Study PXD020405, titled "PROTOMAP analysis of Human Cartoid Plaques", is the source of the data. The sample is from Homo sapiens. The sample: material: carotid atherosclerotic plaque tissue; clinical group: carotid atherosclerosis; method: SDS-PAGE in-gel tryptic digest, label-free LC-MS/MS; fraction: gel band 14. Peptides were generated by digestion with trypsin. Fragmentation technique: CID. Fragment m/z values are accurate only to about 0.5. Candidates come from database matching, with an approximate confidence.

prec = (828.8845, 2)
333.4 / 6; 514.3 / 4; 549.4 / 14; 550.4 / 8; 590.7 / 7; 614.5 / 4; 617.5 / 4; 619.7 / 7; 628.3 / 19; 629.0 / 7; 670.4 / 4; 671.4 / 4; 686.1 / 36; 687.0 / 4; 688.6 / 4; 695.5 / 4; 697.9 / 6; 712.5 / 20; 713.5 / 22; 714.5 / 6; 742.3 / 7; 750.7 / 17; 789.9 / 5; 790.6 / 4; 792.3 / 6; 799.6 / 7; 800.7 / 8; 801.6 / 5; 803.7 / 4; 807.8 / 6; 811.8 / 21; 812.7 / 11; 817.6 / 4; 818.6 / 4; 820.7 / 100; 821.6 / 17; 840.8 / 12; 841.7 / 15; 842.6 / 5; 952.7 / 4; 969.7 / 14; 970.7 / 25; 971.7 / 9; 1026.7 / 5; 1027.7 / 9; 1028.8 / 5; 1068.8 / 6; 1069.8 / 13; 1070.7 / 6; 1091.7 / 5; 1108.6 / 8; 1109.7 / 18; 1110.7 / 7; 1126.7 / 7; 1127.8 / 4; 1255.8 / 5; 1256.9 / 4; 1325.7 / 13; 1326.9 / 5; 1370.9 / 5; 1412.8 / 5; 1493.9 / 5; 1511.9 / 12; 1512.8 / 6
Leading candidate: GTEDE[Carbamidomethyl]VEKYSESVK [0.40]; or GTED[Carbamidomethyl]EVEKYSESVK [0.15]; or GTE[Carbamidomethyl]DEVEKYSESVK [0.10]
The fragments leave the site open.
Annotated peaks (first sequence):
| m/z | ion |
|---|---|
| 712.5 | y6 |
| 628.3 | y10^2 |
| 969.7 | y8 |
| 549.4 | y5 |
| 840.8 | y7 |
| 800.7 | y13^2 |
| 1108.6 | b9 |
| 799.6 | b7-H2O |
| 1068.8 | y9 |
| 333.4 | y3 |
| 1091.7 | b9-NH3 |
| 1493.9 | b13-NH3 |
| 670.4 | b6-H2O |
| 952.7 | y8-NH3 |
| 688.6 | b6 |
| 817.6 | b7 |
| 695.5 | y6-NH3 |